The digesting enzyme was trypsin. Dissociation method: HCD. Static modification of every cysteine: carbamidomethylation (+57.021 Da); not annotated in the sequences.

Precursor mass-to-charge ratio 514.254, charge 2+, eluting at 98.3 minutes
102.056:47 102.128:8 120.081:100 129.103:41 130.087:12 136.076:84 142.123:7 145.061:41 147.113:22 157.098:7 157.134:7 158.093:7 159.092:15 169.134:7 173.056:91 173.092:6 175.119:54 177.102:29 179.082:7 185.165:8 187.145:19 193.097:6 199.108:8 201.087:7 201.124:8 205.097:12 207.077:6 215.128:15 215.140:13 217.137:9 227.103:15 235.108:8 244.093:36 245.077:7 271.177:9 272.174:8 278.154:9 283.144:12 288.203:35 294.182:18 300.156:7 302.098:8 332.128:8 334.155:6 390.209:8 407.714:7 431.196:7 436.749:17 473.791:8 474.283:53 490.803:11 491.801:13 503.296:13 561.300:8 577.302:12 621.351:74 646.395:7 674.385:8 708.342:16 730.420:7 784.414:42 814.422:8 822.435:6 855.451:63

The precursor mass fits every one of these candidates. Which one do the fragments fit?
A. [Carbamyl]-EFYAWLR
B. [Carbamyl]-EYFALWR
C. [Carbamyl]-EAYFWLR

C: [Carbamyl]-EAYFWLR. Ion matches (b and y): 5 for A, 4 for B and 8 for C.

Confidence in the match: firm
Peak identities: 102.056 [immonium E], 120.081 [immonium F], 136.076 [immonium Y], 145.061 [a1], 158.093 [y1-NH3], 159.092 [immonium W], 173.056 [b1], 175.119 [y1], 235.108 [internal AY], 244.093 [b2], 271.177 [y2-NH3], 288.203 [y2], 334.155 [internal FW], 474.283 [y3], 621.351 [y4], 784.414 [y5], 855.451 [y6]